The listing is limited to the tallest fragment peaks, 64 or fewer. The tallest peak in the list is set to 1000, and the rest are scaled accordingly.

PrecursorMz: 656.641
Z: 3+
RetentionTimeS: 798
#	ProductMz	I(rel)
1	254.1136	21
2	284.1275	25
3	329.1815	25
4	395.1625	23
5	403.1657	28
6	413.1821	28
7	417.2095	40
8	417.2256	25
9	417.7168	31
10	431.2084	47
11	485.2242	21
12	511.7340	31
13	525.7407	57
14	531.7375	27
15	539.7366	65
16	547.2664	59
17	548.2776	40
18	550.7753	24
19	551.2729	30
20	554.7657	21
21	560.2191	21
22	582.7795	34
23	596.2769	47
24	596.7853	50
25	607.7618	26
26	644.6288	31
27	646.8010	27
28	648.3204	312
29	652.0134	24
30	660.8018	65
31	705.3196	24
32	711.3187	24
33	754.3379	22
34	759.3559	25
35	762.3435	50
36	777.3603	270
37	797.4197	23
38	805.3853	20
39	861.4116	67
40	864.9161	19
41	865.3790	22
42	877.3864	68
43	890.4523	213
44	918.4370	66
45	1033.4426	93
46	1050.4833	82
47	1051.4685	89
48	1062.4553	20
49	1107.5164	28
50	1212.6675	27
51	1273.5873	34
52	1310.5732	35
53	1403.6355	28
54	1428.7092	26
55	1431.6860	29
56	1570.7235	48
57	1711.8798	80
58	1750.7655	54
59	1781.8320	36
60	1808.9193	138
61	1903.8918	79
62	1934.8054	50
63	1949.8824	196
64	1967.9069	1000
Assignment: [Carbamidomethyl]-KKM[Oxidation]EDGVGC[Carbamidomethyl]LETAEEAK (prob. 0.25) or KK[Carbamidomethyl]M[Oxidation]EDGVGC[Carbamidomethyl]LETAEEAK (prob. 0.20) or K[Carbamidomethyl]KM[Oxidation]EDGVGC[Carbamidomethyl]LETAEEAK (prob. 0.15) or KKM[Oxidation]E[Carbamidomethyl]DGVGC[Carbamidomethyl]LETAEEAK (prob. 0.10) or other (prob. 0.30)
Neutral mass: 1966.901 Da
Fragment assignments for the first candidate: 547.2664 [y5], 648.3204 [y6], 777.3603 [y7], 890.4523 [y8], 1050.4833 [y9], 525.7407 [y9^2], 1107.5164 [y10], 754.3379 [y14^2], 705.3196 [b5], 762.3435 [b6], 861.4116 [b7], 431.2084 [b7^2], 918.4370 [b8], 539.7366 [b9^2], 596.2769 [b10^2], 660.8018 [b11^2], 711.3187 [b12^2], 1750.7655 [b15], 329.1815 [y3-18], 759.3559 [y7-18], 1033.4426 [y9-17], 797.4197 [b7-64], 1403.6355 [b12-18], 1967.9069 [parent], 403.1657 [int. C[Carbamidomethyl]LE]

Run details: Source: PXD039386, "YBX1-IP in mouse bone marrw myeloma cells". This one is from Mus musculus. Conditions of this sample: material: bone marrow myeloma cells; treatment: immunoprecipitation with anti-YBX1 antibody; extract: YBX1 immunoprecipitate, in-gel trypsin digest. The proteins were cleaved with trypsin. Data were collected with CID fragmentation on Q Exactive HF.